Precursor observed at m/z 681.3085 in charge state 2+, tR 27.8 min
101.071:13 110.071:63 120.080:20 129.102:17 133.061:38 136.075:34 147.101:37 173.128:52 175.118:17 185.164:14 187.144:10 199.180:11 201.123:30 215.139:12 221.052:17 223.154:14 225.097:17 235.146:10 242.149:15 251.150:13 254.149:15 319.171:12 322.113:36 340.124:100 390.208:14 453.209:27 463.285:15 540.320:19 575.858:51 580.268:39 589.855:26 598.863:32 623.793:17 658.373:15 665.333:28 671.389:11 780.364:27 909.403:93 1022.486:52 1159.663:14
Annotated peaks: 175.12 y1, 319.17 y3, 390.21 y4, 665.33 y6, 780.36 y7, 909.40 y8, 1022.49 y9, 623.79 y11++, 340.12 b3, 453.21 b4, 322.11 b3-H2O, 223.15 internal HI-CO, 225.10 internal SH, 251.15 internal HI, 101.07 immonium Q, 110.07 immonium H, 120.08 immonium F
Peptide: DSHIEDQFASGR
Certainty: very high, 99%
Lower-ranked matches: none
Modifications: none; Mass error: +1.2 ppm; Matched intensity: 51%; Specificity: one end was not made by the enzyme; Order not fixed by the main ion series: S2-H3, Q7-F8, S10-G11

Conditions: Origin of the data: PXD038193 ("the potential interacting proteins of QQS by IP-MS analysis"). Source organism: Arabidopsis thaliana. Sample conditions: material: anthers; time: flower stage 12-15; genotype: wild type; extract: anti-GFP immunoprecipitation. Protease: trypsin. Fragment spectra were generated by HCD and measured on LTQ.